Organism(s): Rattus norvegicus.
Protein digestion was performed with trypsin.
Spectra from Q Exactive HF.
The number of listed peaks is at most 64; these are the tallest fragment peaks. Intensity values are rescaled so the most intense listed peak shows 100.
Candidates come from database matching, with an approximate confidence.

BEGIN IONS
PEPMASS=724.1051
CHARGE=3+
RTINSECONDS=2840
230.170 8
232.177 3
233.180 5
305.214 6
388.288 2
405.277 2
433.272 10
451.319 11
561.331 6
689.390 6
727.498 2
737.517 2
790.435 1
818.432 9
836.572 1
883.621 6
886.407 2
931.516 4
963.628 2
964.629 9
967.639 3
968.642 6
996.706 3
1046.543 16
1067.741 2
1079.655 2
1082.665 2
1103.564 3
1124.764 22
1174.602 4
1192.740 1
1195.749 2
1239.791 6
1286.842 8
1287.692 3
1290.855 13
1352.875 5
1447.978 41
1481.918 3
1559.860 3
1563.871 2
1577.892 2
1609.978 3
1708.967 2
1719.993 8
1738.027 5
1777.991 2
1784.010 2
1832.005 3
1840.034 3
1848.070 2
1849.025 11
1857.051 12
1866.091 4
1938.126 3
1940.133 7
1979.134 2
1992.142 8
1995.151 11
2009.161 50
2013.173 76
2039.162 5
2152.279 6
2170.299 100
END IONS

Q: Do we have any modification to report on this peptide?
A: Yes: a TMTpro tag on the N-terminus, a TMTpro tag on K10 and a TMTpro tag on K11.

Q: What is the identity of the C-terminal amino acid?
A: The residue is lysine (K).

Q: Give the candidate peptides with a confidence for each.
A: [TMTpro]-QQQELDGALK[TMTpro]K[TMTpro]
Posterior probability: 99%

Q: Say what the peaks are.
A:
y1 +K[TMTpro]	451.319
y2 +K[TMTpro]	883.621
y3 +L	996.706
y4 +A	1067.741
y5 +G	1124.764
y6 +D	1239.791
y7 +L	1352.875
y8 +E	1481.918
y9 +Q	1609.978
y10 +Q	1738.027
b1 +[TMTpro]-Q	433.272
b2 +Q	561.331
b3 +Q	689.390
b4 +E	818.432
b5 +L	931.516
b6 +D	1046.543
b7 +G	1103.564
b8 +A	1174.602
b9 +L	1287.692
b10 +K[TMTpro]	1719.993
a1	405.277
a4	790.435
precursor	2170.299
tag ion	305.214

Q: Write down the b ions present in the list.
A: b1, b2, b3, b4, b5, b6, b7, b8, b9 and b10.